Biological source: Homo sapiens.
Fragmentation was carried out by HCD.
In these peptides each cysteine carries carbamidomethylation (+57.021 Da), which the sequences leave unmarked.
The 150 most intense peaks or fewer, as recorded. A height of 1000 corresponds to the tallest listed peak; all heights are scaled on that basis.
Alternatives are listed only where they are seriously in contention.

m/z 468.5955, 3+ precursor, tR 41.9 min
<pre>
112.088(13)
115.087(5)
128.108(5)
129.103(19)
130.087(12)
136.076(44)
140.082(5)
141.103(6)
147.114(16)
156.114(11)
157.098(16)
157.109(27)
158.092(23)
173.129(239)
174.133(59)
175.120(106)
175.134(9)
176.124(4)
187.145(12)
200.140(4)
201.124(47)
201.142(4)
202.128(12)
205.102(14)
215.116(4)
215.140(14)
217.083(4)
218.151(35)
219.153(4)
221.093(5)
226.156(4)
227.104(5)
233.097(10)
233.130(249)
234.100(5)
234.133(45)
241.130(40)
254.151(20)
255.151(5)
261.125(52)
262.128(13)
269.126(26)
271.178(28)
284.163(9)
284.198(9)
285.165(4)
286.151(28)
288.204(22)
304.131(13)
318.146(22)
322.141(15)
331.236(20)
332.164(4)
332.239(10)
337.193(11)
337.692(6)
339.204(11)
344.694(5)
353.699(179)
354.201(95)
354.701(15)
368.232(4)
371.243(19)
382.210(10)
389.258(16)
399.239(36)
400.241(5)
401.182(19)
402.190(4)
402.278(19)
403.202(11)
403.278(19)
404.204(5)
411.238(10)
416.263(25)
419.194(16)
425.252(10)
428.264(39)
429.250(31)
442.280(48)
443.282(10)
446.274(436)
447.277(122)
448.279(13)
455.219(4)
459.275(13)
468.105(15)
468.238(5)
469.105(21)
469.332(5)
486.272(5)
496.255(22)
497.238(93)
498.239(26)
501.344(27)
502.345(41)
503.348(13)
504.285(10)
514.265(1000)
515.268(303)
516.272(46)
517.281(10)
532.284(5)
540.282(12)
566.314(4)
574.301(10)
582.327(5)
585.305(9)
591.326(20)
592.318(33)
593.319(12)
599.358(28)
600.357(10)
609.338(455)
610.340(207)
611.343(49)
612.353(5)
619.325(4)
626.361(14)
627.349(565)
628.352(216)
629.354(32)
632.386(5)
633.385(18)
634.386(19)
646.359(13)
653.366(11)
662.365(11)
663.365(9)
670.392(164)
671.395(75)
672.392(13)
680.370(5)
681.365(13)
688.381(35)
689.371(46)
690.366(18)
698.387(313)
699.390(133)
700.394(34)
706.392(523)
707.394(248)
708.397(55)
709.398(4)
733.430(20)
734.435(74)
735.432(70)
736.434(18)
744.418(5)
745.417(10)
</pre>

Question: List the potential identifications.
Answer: {"RELDLAPYGTLR": 0.99}

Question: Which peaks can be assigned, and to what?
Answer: immonium R-NH3 = 112.088 | immonium Y = 136.076 | y1-H2O = 157.109 | y1-NH3 = 158.092 | y1 = 175.120 | y1 isotope = 176.124 | int TL-CO = 187.145 | int TL = 215.140 | int YG = 221.093 | int PY-CO = 233.130 | int PY-CO isotope = 234.133 | int PY = 261.125 | int PY isotope = 262.128 | b2-NH3 = 269.126 | y2-NH3 = 271.178 | b2 = 286.151 | y2 = 288.204 | int YGT-H2O = 304.131 | int PYG = 318.146 | int YGT = 322.141 | int APY = 332.164 | y6-H2O++ = 344.694 | y6++ = 353.699 | y6++ isotope = 354.201 | y6++ 2nd isotope = 354.701 | a3 = 371.243 | b3-NH3 = 382.210 | b3 = 399.239 | b3 isotope = 400.241 | int PYGT = 419.194 | y4-H2O = 428.264 | y4-NH3 = 429.250 | y4 = 446.274 | y4 isotope = 447.277 | y4 2nd isotope = 448.279 | a4 = 486.272 | b4-H2O = 496.255 | b4-NH3 = 497.238 | b4-NH3 isotope = 498.239 | b4 = 514.265 | b4 isotope = 515.268 | b4 2nd isotope = 516.272 | y5-H2O = 591.326 | y5-NH3 = 592.318 | y5-NH3 isotope = 593.319 | a5 = 599.358 | a5 isotope = 600.357 | y5 = 609.338 | y5 isotope = 610.340 | y5 2nd isotope = 611.343 | b5 = 627.349 | b5 isotope = 628.352 | b5 2nd isotope = 629.354 | a6 = 670.392 | a6 isotope = 671.395 | a6 2nd isotope = 672.392 | b6-H2O = 680.370 | b6-NH3 = 681.365 | y6-H2O = 688.381 | y6-NH3 = 689.371 | b6 = 698.387 | b6 isotope = 699.390 | b6 2nd isotope = 700.394 | y6 = 706.392 | y6 isotope = 707.394 | y6 2nd isotope = 708.397 | y6 3rd isotope = 709.398